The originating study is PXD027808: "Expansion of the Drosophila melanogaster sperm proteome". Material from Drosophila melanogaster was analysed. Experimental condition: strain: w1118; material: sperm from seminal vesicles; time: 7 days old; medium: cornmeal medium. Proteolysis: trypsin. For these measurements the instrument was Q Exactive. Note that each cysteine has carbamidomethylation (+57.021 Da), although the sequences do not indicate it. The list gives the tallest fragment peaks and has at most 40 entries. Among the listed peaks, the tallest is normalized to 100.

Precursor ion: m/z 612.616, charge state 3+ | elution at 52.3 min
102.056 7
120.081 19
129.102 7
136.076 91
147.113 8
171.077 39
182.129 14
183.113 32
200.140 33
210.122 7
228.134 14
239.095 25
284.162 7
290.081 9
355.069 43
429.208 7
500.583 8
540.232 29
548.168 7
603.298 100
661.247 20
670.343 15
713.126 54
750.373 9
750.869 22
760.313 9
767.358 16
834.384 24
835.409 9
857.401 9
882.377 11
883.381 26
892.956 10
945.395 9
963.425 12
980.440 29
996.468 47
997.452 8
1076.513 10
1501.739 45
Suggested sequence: CEEELVLETQNNTEK
Estimated probability: 90%
Not ruled out: none
Mods: only the fixed ones
Backbone bonds with an ion: 7 of 14
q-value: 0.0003
Observed mass: 1834.826 Da
Annotated peaks: y7 (834.384) | b5 (661.247) | y8 (963.425) | y9 (1076.513) | b6 (760.313) | b2 (290.081) | y1 (147.113) | y1-H2O (129.102) | imm. E (102.056) | b4 (548.168)